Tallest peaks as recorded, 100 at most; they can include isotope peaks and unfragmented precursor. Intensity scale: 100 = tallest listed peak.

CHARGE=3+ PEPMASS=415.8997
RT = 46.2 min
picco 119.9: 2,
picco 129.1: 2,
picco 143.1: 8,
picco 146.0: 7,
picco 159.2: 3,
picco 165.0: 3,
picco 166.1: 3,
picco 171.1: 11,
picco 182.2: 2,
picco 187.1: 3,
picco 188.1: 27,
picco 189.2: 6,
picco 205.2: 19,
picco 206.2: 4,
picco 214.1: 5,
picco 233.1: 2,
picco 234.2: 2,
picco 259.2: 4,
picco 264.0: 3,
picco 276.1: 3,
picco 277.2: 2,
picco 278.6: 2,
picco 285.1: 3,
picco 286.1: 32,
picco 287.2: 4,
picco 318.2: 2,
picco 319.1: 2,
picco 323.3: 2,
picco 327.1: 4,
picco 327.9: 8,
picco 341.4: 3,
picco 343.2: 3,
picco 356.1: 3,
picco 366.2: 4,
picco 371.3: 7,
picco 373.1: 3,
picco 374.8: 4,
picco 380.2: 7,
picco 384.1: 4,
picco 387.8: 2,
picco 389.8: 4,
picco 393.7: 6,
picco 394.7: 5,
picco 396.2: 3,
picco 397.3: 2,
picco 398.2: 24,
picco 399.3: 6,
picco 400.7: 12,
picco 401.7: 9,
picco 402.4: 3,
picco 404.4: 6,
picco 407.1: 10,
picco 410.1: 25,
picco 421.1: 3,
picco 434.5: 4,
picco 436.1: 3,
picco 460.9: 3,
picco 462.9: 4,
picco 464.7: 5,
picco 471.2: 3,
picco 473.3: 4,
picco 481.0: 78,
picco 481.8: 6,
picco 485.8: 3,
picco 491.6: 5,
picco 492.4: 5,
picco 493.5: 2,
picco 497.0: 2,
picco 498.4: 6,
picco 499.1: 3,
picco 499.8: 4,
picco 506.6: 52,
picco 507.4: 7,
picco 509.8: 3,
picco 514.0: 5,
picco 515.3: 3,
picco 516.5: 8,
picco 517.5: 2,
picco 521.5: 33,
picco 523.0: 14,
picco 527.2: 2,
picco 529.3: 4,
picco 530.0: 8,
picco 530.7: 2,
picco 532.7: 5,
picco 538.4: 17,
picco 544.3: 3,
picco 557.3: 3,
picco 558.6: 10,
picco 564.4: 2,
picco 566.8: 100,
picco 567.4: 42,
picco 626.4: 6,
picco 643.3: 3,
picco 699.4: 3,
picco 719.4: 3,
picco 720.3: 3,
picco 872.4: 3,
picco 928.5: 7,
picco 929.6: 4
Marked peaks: 205.2 = y1 +W; 276.1 = y2 +A; 719.4 = y6; 481.0 = y8^2 +IK; 538.4 = y9^2 +D; 566.8 = y10^2 +G; 171.1 = b2 +IG; 286.1 = b3 +D; 527.2 = b5 +IK; 521.5 = b10^2; 188.1 = y1-NH3; 143.1 = a2; 410.1 = precursor-H2O^3; 159.2 = W immonium
What it could be:
1) IGDIKDKVTAW [0.99]
Modifications: none; Elemental formula: C57H92N14O17; Calculated monoisotopic mass: 1244.6765 Da; Explained intensity: 43%; Cleavages seen: 6 of 10; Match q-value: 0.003; Precursor neutral mass: 1244.677 Da; Stretches of unproven order: I4-K5, D6-T9

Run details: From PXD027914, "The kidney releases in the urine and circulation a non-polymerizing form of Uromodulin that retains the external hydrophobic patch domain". The analysed material came from Homo sapiens. Sample details: method: Orbitrap Fusion Lumos, chymotrypsin digest, CID. Proteolysis was carried out with chymotrypsin. Fragmentation technique: CID. Fragments were measured at unit resolution, so match them within 0.5 m/z.